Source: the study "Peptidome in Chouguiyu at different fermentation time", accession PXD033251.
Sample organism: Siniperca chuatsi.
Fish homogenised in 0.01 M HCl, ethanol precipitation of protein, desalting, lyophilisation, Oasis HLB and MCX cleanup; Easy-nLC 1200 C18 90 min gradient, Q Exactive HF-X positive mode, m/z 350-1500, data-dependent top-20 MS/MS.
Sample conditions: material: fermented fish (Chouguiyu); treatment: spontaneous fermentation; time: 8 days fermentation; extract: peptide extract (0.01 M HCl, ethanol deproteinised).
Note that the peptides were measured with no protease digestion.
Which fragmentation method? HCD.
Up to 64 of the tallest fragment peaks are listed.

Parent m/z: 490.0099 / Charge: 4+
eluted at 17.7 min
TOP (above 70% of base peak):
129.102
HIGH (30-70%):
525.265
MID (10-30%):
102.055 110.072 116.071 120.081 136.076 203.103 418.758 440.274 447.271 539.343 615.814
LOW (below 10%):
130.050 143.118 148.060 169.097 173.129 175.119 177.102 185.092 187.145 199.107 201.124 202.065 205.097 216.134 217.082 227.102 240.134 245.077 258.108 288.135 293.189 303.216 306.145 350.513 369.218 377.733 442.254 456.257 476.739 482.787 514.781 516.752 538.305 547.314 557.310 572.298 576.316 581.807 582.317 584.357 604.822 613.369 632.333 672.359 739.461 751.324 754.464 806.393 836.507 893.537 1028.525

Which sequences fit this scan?
ISKQEYDEAGPSIVHRK
Probability correct: 0.99

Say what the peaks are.
mz,ion
102.055,imm(E)
110.072,imm(H)
129.102,y1-H2O
136.076,imm(Y)
173.129,a2
201.124,b2
258.108,int EAG
303.216,y2
418.758,y7++
440.274,y3
447.271,y8++
482.787,y9++
538.305,y10-H2O++
539.343,y4
547.314,y10++
604.822,y11++
739.461,y6
806.393,y14-NH3++
836.507,y7
893.537,y8